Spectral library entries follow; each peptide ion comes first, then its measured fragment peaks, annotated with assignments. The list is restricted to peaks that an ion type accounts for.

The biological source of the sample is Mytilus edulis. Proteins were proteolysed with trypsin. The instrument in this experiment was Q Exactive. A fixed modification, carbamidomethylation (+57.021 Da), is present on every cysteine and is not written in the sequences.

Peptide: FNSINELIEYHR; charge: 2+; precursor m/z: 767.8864
- peak 110.071 25 immonium H
- peak 120.080 100 immonium F
- peak 136.075 73 immonium Y
- peak 158.091 18 y1-NH3
- peak 175.118 80 y1
- peak 262.117 29 b2
- peak 331.136 27 b3-H2O
- peak 475.241 22 y3
- peak 604.275 28 y4
- peak 717.370 30 y5
- peak 830.448 44 y6
- peak 959.489 21 y7
- peak 1073.534 75 y8
- peak 1273.646 32 y10
Est. probability: 99%

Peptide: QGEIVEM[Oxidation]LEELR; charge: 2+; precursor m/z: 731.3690
- peak 101.071 52 a1
- peak 102.055 60 immonium E
- peak 168.076 15 b2-H2O
- peak 175.118 100 y1
- peak 186.086 15 b2
- peak 288.201 49 y2
- peak 297.117 19 b3-H2O
- peak 298.102 20 b3-NH3
- peak 315.128 43 b3
- peak 546.292 24 y4
- peak 659.365 14 y5
- peak 722.354 15 p-H2O++
- peak 722.858 19 p-NH3++
- peak 871.446 65 y7-CH4SO
- peak 935.440 44 y7
- peak 1034.513 41 y8
Est. probability: 99%

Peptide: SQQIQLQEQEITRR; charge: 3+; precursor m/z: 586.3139
- peak 175.118 27 y1
- peak 199.071 7 b2-NH3
- peak 214.154 18 QI-CO internal
- peak 216.097 50 b2
- peak 242.148 17 QI internal
- peak 327.129 9 b3-NH3
- peak 344.154 18 b3
- peak 370.207 4 QQI internal
- peak 401.728 11 y6++
- peak 415.240 8 y3-NH3
- peak 457.242 3 b4
- peak 466.254 10 y7++
- peak 528.321 5 y4-NH3
- peak 530.280 8 y8++
- peak 545.352 4 y4
- peak 578.304 3 y9-NH3++
- peak 641.846 11 y10-H2O++
- peak 642.337 32 y10-NH3++
- peak 650.849 55 y10++
- peak 657.365 9 y5-NH3
- peak 707.393 81 y11++
- peak 762.422 20 y12-H2O++
- peak 762.909 62 y12-NH3++
- peak 771.421 100 y12++
- peak 785.429 8 y6-NH3
- peak 802.447 4 y6
- peak 826.935 19 y13-NH3++
- peak 914.461 13 y7-NH3
- peak 1042.530 12 y8-NH3
- peak 1059.551 4 y8
- peak 1155.608 13 y9-NH3
- peak 1283.675 9 y10-NH3
Est. probability: 99%